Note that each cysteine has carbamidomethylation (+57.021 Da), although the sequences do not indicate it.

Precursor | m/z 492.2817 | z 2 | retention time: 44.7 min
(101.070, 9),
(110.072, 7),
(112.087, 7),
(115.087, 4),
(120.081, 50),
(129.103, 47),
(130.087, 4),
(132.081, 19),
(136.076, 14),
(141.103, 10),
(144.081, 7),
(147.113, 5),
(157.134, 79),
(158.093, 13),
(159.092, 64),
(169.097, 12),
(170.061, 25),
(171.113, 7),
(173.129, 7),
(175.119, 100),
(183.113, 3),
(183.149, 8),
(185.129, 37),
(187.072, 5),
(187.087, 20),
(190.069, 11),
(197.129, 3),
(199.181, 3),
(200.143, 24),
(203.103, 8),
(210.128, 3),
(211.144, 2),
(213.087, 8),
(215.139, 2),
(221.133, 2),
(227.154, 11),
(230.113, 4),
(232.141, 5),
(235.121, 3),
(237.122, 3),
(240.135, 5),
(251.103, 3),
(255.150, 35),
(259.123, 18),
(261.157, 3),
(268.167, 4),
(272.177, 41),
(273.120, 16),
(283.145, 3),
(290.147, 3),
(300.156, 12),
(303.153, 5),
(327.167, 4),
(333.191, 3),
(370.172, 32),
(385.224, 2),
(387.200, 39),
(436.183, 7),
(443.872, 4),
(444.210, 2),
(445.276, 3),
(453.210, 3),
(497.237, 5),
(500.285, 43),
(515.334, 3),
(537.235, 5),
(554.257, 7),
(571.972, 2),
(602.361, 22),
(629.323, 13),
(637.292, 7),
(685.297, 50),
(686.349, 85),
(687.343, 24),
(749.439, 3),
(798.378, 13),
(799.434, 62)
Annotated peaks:
- R-NH3 immonium, 112.087
- a2, 157.134
- y1-NH3, 158.093
- int. LG, 171.113
- y1, 175.119
- int. IP-CO, 183.149
- b2, 185.129
- int. GE, 187.072
- int. IP, 211.144
- int. PD, 213.087
- y2-NH3, 273.120
- y2, 290.147
- int. LGE, 300.156
- y3-NH3, 370.172
- y3, 387.200
- y4, 500.285
- y5, 629.323
- y6, 686.349
- y7, 799.434
Likeliest peptide: ALLGEIPDR (confidence 0.99)
PTMs: none
Calculated mass: 982.5447 Da
Precursor error: +4.2 ppm
Cleavages seen: 7 of 8
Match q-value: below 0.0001
Residues whose order the peaks leave open: A1-L2

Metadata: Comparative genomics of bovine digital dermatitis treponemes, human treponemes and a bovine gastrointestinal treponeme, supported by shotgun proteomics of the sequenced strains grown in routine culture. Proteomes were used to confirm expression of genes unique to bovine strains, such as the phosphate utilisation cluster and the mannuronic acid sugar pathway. Experimental condition: material: cell pellet. Digestion of the proteins employed trypsin. Data acquired on Q Exactive.